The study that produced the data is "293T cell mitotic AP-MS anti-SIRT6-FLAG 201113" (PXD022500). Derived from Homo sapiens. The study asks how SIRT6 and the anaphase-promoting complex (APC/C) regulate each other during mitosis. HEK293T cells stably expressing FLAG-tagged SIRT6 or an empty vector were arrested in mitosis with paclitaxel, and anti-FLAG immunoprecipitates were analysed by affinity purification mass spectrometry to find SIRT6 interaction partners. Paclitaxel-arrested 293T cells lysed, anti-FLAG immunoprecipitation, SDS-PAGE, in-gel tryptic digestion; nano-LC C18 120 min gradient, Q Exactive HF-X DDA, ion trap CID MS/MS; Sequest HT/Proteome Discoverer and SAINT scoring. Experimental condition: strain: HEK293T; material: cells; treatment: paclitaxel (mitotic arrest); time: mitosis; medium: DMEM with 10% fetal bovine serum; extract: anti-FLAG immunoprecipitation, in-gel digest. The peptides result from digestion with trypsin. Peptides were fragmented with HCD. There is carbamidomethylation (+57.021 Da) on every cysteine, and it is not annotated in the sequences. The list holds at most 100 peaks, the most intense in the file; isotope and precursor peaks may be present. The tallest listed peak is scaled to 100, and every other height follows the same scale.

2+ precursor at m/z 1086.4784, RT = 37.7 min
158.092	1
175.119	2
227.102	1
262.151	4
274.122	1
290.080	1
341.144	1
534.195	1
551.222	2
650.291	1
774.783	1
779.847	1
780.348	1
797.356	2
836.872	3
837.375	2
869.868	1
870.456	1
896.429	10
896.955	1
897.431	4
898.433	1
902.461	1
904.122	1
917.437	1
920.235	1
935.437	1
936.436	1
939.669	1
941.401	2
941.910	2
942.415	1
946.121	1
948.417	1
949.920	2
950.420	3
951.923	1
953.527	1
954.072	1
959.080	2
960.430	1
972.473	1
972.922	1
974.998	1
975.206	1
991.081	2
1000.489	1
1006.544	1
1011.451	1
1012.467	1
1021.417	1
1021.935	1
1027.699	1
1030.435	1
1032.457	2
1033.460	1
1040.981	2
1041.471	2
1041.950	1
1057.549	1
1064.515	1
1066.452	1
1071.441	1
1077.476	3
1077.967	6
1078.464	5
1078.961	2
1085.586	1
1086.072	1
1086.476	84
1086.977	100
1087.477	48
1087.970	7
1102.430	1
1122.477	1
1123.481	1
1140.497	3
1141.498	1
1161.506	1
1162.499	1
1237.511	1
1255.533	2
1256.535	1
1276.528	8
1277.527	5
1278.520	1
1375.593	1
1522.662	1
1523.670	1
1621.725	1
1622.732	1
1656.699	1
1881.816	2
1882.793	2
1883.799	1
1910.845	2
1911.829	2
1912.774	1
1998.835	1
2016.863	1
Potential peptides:
1) LCPENFRDEDVFVCESR: 99%
PTMs: only the fixed ones | Molecular formula: C91H138N26O32S2 | Calculated monoisotopic mass: 2170.9412 Da | Error: +0.5 ppm | Explained intensity: 90% | Bonds covered: 12 of 16 | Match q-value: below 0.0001 | Protein match: Protein polybromo-1 (PBRM1, Q86U86) | Precursor neutral mass: 2170.942 Da
Assignments: {"158.092": "y1-NH3", "175.119": "y1", "227.102": "internal PE", "262.151": "y2", "274.122": "b2", "290.080": "internal CE", "341.144": "internal PEN", "534.195": "y4-NH3", "551.222": "y4", "650.291": "y5", "779.847": "y12++", "780.348": "y12++ iso1", "797.356": "y6", "836.872": "y13++", "837.375": "y13++ iso1", "896.429": "y7", "897.431": "y7 iso1", "898.433": "y7 iso2", "917.437": "b7", "941.401": "y15-NH3++", "941.910": "y15-NH3++ iso1", "942.415": "y15-NH3++ iso2", "949.920": "y15++", "950.420": "y15++ iso1", "1011.451": "y8", "1021.417": "y16-NH3++", "1032.457": "b8", "1033.460": "b8 iso1", "1077.476": "precursor-H2O++", "1077.967": "precursor-NH3++", "1078.464": "precursor-NH3++ iso1", "1078.961": "precursor-NH3++ iso2", "1086.476": "precursor++", "1086.977": "precursor++ iso1", "1087.477": "precursor++ iso2", "1087.970": "precursor++ iso3", "1122.477": "y9-H2O", "1123.481": "y9-NH3", "1140.497": "y9", "1141.498": "y9 iso1", "1161.506": "b9", "1237.511": "y10-H2O", "1255.533": "y10", "1256.535": "y10 iso1", "1276.528": "b10", "1277.527": "b10 iso1", "1278.520": "b10 iso2", "1375.593": "b11", "1522.662": "b12", "1523.670": "b12 iso1", "1621.725": "b13", "1622.732": "b13 iso1", "1881.816": "y15-NH3"}